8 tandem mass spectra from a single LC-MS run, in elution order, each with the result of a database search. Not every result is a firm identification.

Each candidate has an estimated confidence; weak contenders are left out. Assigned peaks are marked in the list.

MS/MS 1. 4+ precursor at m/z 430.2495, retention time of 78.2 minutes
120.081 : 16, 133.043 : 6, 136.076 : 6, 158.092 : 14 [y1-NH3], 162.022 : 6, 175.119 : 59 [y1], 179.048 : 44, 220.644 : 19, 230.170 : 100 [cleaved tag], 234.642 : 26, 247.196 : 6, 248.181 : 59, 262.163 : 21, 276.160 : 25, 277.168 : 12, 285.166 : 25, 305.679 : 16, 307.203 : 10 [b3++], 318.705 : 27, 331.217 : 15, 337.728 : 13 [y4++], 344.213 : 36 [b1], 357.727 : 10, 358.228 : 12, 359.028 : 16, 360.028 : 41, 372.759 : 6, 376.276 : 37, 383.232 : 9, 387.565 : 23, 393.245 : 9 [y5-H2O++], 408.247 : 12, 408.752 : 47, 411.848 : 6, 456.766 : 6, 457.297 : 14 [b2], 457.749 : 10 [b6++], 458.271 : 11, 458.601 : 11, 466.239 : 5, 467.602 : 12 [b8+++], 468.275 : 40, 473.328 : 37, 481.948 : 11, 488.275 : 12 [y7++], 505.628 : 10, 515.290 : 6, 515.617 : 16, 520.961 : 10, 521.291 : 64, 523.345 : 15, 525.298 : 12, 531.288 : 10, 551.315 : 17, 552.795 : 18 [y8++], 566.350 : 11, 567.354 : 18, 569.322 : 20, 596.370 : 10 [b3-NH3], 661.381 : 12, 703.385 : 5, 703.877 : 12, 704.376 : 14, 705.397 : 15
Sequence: (+229.16)-NLREDGEK(+229.16)AAR at M+1
Confidence in the match: 99%
Not ruled out: -
Cleavages seen: 8 of 10

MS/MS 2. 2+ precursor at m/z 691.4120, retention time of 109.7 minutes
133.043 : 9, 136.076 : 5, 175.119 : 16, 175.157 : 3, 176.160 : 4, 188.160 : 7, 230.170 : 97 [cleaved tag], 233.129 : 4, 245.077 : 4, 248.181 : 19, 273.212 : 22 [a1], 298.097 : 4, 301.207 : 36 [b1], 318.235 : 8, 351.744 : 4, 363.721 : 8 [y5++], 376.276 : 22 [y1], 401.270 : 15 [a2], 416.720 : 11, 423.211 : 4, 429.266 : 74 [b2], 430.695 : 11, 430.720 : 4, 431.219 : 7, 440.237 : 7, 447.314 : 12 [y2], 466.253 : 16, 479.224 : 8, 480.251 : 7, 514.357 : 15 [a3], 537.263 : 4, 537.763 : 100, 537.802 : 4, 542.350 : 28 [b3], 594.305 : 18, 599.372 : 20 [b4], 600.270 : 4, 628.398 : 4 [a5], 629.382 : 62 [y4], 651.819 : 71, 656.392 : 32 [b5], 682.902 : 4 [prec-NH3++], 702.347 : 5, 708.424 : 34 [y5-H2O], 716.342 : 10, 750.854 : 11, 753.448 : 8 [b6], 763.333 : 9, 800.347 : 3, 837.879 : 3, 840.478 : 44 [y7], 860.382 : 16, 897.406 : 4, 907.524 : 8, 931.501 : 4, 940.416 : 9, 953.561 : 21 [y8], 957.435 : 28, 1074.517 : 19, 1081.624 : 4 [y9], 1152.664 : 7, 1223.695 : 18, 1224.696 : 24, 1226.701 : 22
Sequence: (+229.16)-AQLGGPE(-18.01)AAK(+229.16)
Confidence in the match: 85%
Not ruled out: -
Precursor error: -2.6 ppm | Cleavages seen: 8 of 9

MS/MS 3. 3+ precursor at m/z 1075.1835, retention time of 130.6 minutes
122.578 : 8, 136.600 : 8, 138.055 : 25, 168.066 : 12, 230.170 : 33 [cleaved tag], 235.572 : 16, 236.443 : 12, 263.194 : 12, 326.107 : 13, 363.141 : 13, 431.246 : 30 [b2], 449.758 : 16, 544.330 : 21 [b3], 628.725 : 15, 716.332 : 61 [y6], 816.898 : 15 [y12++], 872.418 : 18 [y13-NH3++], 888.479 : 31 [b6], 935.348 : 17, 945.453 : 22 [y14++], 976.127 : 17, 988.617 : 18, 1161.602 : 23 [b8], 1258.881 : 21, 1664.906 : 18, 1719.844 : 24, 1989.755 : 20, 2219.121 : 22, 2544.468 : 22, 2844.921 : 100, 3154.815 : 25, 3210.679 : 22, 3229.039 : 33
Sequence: (+229.16)-SNLC(+57.02)ALC(+57.02)IGDEQGENK(+229.16)C(+57.02)VPNSNER at M+1
Confidence in the match: 90%
Not ruled out: -
Cleavages seen: 7 of 23

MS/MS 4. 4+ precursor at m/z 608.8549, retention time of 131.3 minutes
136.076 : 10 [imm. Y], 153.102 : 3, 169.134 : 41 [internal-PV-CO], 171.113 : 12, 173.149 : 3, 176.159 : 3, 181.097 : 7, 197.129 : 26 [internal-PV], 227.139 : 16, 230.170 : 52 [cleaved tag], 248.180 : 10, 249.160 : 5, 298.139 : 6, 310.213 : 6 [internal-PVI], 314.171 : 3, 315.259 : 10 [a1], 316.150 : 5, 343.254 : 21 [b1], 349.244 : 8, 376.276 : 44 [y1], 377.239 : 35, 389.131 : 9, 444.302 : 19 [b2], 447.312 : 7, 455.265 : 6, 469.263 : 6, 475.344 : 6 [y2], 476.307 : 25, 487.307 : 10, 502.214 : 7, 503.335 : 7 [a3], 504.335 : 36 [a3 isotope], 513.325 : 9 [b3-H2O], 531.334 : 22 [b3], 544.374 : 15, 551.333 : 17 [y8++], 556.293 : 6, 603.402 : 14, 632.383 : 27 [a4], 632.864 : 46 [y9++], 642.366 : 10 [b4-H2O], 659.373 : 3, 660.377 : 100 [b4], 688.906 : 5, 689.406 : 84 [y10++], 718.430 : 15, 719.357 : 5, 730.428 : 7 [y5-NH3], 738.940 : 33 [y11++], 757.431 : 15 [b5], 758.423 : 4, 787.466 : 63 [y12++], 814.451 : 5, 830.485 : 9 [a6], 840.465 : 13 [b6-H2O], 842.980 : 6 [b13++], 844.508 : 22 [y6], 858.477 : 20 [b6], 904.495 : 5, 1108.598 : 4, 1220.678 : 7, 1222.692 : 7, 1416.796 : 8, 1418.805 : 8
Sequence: (+229.16)-ITSEPTPVIYTRPGNTVK(+229.16) at M+1
Confidence in the match: 99%
Not ruled out: -
Cleavages seen: 14 of 17

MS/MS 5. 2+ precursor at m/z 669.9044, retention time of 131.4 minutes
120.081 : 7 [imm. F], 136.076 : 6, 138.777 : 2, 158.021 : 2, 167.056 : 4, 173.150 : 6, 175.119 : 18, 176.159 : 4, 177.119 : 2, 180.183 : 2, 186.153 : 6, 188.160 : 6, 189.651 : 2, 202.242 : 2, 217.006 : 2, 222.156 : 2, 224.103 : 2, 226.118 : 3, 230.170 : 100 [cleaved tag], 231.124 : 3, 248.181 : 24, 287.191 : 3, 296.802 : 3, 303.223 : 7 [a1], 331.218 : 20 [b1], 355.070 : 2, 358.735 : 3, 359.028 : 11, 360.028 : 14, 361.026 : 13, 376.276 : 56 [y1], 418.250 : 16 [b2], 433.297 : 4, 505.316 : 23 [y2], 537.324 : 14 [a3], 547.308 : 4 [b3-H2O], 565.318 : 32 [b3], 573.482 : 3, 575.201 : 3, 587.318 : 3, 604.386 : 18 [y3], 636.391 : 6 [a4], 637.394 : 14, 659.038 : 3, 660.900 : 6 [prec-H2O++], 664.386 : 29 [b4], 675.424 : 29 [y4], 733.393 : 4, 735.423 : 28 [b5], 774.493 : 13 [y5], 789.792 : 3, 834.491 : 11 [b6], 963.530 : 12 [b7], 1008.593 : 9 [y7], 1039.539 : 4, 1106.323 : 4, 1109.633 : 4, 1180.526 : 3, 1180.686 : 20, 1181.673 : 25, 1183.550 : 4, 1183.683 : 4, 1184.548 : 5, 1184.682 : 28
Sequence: (+229.16)-TSFVAVEK(+229.16)
Confidence in the match: 99%
Not ruled out: -
Precursor error: -1.3 ppm | Cleavages seen: 7 of 7

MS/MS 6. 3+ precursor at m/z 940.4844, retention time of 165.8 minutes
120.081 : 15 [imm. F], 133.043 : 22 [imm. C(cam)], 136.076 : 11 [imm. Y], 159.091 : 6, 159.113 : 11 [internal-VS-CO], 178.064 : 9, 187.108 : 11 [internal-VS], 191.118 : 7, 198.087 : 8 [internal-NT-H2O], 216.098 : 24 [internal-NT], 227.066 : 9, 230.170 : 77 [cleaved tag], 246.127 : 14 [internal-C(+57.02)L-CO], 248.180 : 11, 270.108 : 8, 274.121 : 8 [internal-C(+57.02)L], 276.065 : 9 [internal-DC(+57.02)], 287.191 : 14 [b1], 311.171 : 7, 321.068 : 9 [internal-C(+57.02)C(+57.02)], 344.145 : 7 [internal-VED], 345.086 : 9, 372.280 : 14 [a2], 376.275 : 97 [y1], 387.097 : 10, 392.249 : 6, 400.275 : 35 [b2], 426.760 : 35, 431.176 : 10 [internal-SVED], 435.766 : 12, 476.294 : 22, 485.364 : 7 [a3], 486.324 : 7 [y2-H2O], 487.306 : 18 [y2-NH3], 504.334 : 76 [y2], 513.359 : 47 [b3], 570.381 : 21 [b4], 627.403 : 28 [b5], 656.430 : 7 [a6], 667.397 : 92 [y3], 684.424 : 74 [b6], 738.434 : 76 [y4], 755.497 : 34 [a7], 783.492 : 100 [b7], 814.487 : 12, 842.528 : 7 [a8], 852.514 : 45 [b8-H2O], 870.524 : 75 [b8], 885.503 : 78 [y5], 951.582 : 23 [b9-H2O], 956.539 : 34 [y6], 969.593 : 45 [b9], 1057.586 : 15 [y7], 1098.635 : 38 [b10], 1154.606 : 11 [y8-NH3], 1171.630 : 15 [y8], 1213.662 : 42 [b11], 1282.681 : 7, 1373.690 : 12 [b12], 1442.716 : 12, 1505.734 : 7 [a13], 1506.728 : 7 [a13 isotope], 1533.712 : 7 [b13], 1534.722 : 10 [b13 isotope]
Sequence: (+229.16)-GLLGGGVSVEDC(+57.02)C(+57.02)LNTAFAYQK(+229.16) at M+2
Confidence in the match: 99%
Not ruled out: -
Cleavages seen: 21 of 21

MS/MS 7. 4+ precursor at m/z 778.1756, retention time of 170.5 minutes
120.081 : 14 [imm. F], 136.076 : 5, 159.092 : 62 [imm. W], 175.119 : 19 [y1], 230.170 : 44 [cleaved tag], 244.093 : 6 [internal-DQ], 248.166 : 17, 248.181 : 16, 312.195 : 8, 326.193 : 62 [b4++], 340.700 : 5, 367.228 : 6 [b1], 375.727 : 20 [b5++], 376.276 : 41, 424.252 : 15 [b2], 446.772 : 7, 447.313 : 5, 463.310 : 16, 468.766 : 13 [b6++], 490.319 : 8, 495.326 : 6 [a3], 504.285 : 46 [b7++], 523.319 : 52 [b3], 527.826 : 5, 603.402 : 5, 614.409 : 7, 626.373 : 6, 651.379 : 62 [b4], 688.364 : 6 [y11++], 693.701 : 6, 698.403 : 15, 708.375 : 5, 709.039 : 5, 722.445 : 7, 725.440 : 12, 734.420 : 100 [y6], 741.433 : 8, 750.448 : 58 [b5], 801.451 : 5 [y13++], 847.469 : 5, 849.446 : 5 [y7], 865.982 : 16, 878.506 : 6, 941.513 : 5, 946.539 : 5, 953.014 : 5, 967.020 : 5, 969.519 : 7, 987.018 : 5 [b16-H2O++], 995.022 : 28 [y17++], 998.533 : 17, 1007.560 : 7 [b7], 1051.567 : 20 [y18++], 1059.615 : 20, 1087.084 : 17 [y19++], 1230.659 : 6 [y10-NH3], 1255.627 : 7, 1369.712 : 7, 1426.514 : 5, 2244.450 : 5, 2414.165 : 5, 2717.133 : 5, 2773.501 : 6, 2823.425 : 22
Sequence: (+229.16)-HGVQVWALGSDQLLQELRDPTLTFR at M+1
Confidence in the match: 99%
Not ruled out: -
Cleavages seen: 13 of 24

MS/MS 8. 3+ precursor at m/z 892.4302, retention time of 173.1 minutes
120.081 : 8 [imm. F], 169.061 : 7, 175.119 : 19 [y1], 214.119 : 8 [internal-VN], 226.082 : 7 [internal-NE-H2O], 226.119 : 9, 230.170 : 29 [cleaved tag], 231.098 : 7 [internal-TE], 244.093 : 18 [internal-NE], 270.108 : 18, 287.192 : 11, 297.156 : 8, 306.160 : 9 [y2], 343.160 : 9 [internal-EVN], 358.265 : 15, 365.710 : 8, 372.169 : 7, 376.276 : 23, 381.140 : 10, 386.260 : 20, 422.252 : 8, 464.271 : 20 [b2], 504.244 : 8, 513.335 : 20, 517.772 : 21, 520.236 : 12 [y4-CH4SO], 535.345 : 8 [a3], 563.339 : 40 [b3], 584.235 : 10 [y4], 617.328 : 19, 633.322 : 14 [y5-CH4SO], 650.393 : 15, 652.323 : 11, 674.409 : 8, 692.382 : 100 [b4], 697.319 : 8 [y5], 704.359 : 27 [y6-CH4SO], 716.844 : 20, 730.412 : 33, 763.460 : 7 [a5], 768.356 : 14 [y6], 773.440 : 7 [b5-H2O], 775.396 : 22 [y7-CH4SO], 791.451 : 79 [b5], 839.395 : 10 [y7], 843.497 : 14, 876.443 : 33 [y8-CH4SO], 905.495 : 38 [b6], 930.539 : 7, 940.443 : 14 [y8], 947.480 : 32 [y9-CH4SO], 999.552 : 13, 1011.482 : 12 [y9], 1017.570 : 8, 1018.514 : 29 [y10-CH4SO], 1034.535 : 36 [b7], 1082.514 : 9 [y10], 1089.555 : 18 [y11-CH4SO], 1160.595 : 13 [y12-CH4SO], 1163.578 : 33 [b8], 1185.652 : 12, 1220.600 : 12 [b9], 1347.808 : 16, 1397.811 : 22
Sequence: (+229.16)-SFVEVNEEGTEAAAATAAIMM(+15.99)MR at M+1
Confidence in the match: 55%
Not ruled out: (+229.16)-SFVEVNEEGTEAAAATAAIM(+15.99)MMR at M+1, 40%

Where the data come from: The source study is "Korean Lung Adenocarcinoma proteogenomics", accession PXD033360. The biological source of the sample is Homo sapiens. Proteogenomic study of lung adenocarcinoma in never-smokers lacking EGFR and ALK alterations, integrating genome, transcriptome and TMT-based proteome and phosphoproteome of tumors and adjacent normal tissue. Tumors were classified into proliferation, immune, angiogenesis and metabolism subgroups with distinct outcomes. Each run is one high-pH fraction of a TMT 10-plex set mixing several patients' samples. Experimental condition: material: lung tissue; clinical group: never-smoker lung adenocarcinoma without EGFR or ALK alteration; extract: tryptic peptides, high-pH reversed-phase fraction, global proteome; fraction: 9. Proteins were digested with trypsin. Fragment spectra were generated by HCD and measured on Q Exactive.